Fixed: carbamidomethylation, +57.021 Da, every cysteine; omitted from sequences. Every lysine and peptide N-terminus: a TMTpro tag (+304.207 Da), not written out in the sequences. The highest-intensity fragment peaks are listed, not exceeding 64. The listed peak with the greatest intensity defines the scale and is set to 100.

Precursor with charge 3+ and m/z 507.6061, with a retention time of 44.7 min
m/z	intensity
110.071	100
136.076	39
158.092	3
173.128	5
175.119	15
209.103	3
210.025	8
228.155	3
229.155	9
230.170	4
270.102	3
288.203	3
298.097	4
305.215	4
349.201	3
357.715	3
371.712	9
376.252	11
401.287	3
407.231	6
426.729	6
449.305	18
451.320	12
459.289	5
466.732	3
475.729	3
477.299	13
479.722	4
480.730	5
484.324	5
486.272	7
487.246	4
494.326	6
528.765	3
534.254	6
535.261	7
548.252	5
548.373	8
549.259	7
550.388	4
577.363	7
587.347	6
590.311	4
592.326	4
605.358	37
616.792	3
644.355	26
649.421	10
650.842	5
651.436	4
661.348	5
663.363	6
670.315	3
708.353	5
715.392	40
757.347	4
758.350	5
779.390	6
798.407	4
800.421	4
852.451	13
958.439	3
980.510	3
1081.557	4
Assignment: ATQHACM(ox)LLR
Chance of being right: 99%
Modifications: oxidation on M7
Precursor mass error: +2.7 ppm
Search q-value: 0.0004
Protein's organism: Mus musculus
Neutral mass: 1519.796 Da
Residues whose order the peaks leave open: none
Ions assigned:
- immonium H, 110.071
- y_1-NH3, 158.092
- y_1, 175.119
- internal HA, 209.103
- y_2, 288.203
- cleaved tag, 305.215
- b_4^2, 371.712
- b_1, 376.252
- y_3, 401.287
- b_5^2, 407.231
- a_2, 449.305
- b_2-H2O, 459.289
- b_2, 477.299
- y_4-CH4SO, 484.324
- p-CH4SO^3, 486.272
- b_6^2, 487.246
- a_3, 577.363
- b_3-H2O, 587.347
- b_3, 605.358
- y_5-CH4SO, 644.355
- y_5, 708.353
- y_6-CH4SO, 715.392
- y_6, 779.390
- y_7-CH4SO, 852.451
- y_8-CH4SO, 980.510
- y_9-CH4SO, 1081.557

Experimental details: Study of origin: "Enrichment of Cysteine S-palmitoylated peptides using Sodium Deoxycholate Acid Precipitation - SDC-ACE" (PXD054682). The study covers Acyrthosiphon pisum and Mus musculus. The sample: material: tissue membrane protein fraction (pooled TMT mix of six tissues); tmt channels: kidney, heart, brain, liver, brown adipose tissue, white adipose tissue (2 replicates each), tissue mixture; extract: SDC-ACE enriched de-palmitoylated peptides; method: TMTpro labelling, high pH RP fractionation, Orbitrap Exploris 480, HCD; fraction: high pH fraction 04. Proteins were digested with trypsin. How were the ions fragmented? By HCD.